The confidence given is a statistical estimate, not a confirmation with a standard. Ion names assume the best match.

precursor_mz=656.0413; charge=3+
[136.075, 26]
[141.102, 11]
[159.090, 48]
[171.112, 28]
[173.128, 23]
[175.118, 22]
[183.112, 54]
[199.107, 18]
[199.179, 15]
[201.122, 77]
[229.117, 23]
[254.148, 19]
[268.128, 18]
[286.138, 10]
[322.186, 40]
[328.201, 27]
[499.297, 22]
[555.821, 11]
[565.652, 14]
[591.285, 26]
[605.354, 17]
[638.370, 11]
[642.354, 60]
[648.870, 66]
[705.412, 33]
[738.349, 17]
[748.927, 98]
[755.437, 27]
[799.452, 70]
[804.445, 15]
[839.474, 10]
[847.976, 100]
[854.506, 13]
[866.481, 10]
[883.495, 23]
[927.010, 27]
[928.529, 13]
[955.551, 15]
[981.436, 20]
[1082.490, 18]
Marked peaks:
m/z 171.11: internal-IG
m/z 173.13: a2
m/z 175.12: y1
m/z 183.11: b2-H2O
m/z 199.11: internal-PT
m/z 201.12: b2
m/z 254.15: b3-H2O
m/z 268.13: internal-PTS-H2O
m/z 286.14: internal-PTS
m/z 328.20: y6²⁺
m/z 499.30: y5
m/z 555.82: y10²⁺
m/z 565.65: y16³⁺
m/z 605.35: y11²⁺
m/z 638.37: y6-NH3
m/z 648.87: y12²⁺
m/z 705.41: y13²⁺
m/z 748.93: y14²⁺
m/z 799.45: y15²⁺
m/z 839.47: b16²⁺
m/z 847.98: y16²⁺
m/z 866.48: y8-NH3
m/z 927.01: y18²⁺
Interpretation: LSAPTSISVNILDRPIGGR
Assignment confidence: 0.99
Close rivals: none in contention
Modifications: none
Molecular formula: C85H148N26O27
Share of listed intensity explained: 66%
Backbone bonds with an ion: 13 of 18
Protein: Uncharacterized protein (PTTT1_LOCUS6347, A0A8J9X0A0)
Position in protein: 4-22
Taxon: Phaeodactylum tricornutum
Measured neutral mass: 1965.102 Da
Probably co-isolated: DITGGEFPGDFR, 2+, precursor 655.80. Ions: b2 229.12, y2 322.19, y5 591.29, y6 738.35, y9 981.44, y10 1082.49

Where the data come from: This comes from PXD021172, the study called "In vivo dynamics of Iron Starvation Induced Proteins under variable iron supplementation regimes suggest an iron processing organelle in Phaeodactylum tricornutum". The sample material stems from Phaeodactylum tricornutum. Recorded for this sample: material: cells. The enzyme used for digestion was trypsin. For these measurements the instrument was Q Exactive Plus.